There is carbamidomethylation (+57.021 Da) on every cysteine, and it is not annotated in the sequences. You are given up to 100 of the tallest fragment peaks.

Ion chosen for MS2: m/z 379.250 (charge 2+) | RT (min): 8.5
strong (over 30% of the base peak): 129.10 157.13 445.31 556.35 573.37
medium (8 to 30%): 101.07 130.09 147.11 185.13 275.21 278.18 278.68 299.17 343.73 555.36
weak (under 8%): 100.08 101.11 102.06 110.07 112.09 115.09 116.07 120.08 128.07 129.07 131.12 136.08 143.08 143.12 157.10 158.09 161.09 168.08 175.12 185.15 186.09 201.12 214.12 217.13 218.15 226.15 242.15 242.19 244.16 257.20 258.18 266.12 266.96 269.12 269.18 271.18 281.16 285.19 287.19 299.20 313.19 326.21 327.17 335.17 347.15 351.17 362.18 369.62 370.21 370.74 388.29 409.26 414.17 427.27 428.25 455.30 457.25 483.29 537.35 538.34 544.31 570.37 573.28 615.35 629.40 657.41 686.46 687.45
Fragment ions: y1 +K at 147.11; y2 +K at 275.21; y3 +I at 388.29; y4 +G at 445.31; y5 +Q at 573.37; y5^2 at 287.19; y6 +L at 686.46; y6^2 at 343.73; b2 +AL at 185.13; b3 +Q at 313.19; b4 +G at 370.21; b5 +I at 483.29; y1-H2O at 129.10; y1-NH3 at 130.09; y2-H2O at 257.20; y2-NH3 at 258.18; y5-NH3 at 556.35; y5-NH3^2 at 278.68; a2 at 157.13; a3 at 285.19; p-NH3^2 at 370.74; int QG-CO at 158.09; int QG at 186.09; int LQ at 242.15; int IK at 242.19; int LQG at 299.17; int GIK at 299.20; int QGIK at 427.27; imm. Q at 101.07; imm. K at 101.11
ID: ALQGIKK - 99%
Modified residues: none | Precursor neutral mass: 756.485 Da | Order not fixed by the main ion series: none

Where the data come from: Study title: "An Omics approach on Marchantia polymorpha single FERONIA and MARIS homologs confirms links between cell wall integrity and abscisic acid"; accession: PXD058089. The sample was prepared from Marchantia polymorpha. Recorded for this sample: run type: fraction series; material: thallus with rhizoids; pooled conditions: Tak-1, Tak-2, Mpfer-1, Mpmri-1; extract: strong cation exchange fractionation; fraction: SCX fraction 8. enzyme=trypsin. Mass spectrometer: Q Exactive Plus. Fragmentation method: HCD.